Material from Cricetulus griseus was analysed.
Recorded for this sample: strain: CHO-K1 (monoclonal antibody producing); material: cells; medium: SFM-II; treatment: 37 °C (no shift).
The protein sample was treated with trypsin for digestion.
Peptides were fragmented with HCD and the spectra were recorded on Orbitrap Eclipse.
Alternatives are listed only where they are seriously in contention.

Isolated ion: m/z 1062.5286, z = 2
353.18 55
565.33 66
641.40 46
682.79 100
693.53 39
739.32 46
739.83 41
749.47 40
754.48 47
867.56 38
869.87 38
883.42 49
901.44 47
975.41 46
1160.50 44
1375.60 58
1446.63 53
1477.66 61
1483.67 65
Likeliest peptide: [Gln->pyro-Glu]-QLQVLLAYAEEDIYDTTR
Confidence in the match: good, 90%
Chemical formula: C95H146N22O33
Monoisotopic mass: 2123.0423 Da
Precursor error: +0.2 ppm
Share of listed intensity explained: 29%
Bond coverage: 5 of 17
Residues the ladder does not order: Q1-Q3, V4-L5, Y8-E11, D12-R18
Fragment annotation: b3 353.18 | b5 565.33 | y7 883.42 | y11 1375.60 | y12 1446.63